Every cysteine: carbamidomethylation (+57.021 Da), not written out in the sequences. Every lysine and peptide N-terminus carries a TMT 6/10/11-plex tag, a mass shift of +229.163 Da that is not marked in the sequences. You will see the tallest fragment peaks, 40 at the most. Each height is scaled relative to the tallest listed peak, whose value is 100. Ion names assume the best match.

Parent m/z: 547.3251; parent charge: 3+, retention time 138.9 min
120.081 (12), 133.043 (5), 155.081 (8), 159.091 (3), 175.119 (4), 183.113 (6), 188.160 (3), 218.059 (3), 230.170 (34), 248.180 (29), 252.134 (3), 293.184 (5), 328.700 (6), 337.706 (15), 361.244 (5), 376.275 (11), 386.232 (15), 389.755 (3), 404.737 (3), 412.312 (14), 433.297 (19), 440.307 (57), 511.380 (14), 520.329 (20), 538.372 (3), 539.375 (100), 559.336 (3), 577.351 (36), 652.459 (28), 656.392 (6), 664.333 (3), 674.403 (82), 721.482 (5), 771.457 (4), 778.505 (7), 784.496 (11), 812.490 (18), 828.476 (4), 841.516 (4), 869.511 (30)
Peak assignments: y1 at 376.275, y2 at 433.297, y3 at 520.329, y4 at 577.351, y5 at 674.403, y5^2+ at 337.706, y6 at 771.457, y6^2+ at 386.232, y7 at 828.476, b2 at 440.307, b3 at 539.375, b4 at 652.459, b5 at 812.490, b6 at 869.511, y4-H2O at 559.336, y5-H2O at 656.392, y5-H2O^2+ at 328.700, a2 at 412.312, a3 at 511.380, a5 at 784.496, a6 at 841.516, int(GP) at 155.081, int(CG) at 218.059, int(GPP) at 252.134, imm. C(cam) at 133.043, tag ion at 230.170
Best match: PLVLCGPPGSGK (confidence 99%)
Mods: only the fixed ones
Formula: C68[13C]8H128N16[15N]2O19S
Mass error: +0.1 ppm
Matched intensity: 86%
Bond coverage: 10 of 11
From protein: Cytoplasmic dynein 1 heavy chain 1 (DYNC1H1, Q14204)
Protein positions: 2590-2601

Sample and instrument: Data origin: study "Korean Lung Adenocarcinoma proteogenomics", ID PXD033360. This one is from Homo sapiens. The enzyme used for digestion was trypsin. The spectra come from Q Exactive, and fragmentation was by HCD.